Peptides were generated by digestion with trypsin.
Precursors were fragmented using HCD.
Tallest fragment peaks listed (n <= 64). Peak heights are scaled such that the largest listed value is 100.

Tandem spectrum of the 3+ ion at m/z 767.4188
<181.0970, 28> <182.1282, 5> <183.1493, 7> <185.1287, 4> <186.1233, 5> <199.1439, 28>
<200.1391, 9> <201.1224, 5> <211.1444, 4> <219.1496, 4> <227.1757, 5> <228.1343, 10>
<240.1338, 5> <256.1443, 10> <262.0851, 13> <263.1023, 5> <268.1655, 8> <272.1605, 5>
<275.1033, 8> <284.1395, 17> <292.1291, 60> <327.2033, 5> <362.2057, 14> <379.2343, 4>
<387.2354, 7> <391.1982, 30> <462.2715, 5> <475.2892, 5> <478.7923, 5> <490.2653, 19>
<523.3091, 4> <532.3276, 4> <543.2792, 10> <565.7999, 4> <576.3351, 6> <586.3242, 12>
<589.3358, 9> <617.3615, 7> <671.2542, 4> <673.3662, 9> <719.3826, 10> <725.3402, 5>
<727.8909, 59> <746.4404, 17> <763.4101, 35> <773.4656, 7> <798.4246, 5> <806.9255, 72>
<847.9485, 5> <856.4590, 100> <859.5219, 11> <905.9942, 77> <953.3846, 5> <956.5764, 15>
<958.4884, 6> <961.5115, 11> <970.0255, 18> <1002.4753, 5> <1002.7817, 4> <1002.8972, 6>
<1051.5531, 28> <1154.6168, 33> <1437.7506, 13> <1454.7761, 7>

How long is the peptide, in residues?
The peptide has 20 residues.

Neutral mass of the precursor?
2299.235 Da; that is (m/z − 1.00728) times 3.

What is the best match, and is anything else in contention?
VVYQVVSAPWPVSDREIISR - very high, 99%

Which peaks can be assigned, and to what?
199.1439 is b2, 200.1391 is int. QV-CO, 201.1224 is int. IS, 227.1757 is int. II, 228.1343 is int. QV, 256.1443 is int. PW-CO, 284.1395 is int. PW, 292.1291 is int. YQ, 327.2033 is int. QVV, 362.2057 is b3, 387.2354 is y6^2+, 391.1982 is int. VYQ, 462.2715 is a4, 490.2653 is b4, 586.3242 is y10^2+, 589.3358 is b5, 617.3615 is y5, 719.3826 is y12-NH3^2+, 727.8909 is y12^2+, 763.4101 is y13^2+, 773.4656 is y6, 806.9255 is y14^2+, 847.9485 is y15-NH3^2+, 856.4590 is y15^2+, 905.9942 is y16^2+, 958.4884 is y8-NH3, 961.5115 is y17-NH3^2+, 970.0255 is y17^2+, 1051.5531 is y18^2+, 1154.6168 is y10-NH3, 1437.7506 is y12-NH3, 1454.7761 is y12
Apparently also in the isolation window: GGM(ox)IM(ox)MGKDFENPLGLTINTK (3+), giving 262.0851 is b3, 475.2892 is y4, 576.3351 is y5, 746.4404 is y7, 859.5219 is y8, 953.3846 is b9, 956.5764 is y9